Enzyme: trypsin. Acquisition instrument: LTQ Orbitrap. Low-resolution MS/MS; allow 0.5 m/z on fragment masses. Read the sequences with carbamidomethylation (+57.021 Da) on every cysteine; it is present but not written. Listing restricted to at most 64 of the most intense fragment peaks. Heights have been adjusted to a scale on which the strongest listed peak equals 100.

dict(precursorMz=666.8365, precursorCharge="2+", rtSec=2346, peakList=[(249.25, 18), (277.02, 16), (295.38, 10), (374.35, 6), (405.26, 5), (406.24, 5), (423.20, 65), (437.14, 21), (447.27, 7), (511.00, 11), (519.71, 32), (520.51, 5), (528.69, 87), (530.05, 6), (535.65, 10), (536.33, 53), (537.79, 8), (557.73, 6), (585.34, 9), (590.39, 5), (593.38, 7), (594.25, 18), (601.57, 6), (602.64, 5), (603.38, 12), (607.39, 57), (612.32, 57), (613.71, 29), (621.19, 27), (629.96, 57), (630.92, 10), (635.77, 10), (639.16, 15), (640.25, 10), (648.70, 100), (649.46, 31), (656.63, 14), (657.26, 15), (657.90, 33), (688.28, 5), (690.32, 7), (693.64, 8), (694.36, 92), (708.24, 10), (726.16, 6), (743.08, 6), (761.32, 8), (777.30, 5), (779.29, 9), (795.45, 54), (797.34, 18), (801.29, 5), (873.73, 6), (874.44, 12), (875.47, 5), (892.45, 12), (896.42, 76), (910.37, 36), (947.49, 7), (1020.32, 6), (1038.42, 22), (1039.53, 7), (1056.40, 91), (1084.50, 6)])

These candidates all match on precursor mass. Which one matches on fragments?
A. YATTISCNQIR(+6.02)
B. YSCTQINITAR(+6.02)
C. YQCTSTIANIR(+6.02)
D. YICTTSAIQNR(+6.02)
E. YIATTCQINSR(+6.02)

Answer: D
Matched fragment ions of the b and y series: 6 for A, 3 for B, 4 for C, 18 for D and 4 for E.

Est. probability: 99%
Assignments: 694.36 (y6); 1056.40 (y9); 528.69 (y9^2); 896.42 (y8); 423.20 (y3); 607.39 (y5); 795.45 (y7); 536.33 (y4); 910.37 (b8); 657.90 (precursor-18^2); 621.19 (b5-18); 1038.42 (b9); 437.14 (b3); 249.25 (a2); 797.34 (b7); 277.02 (b2); 639.16 (b5); 892.45 (b8-18); 708.24 (b6-18); 585.34 (y10^2); 779.29 (b7-18); 726.16 (b6); 405.26 (y3-18); 777.30 (y7-18); 590.39 (y5-17)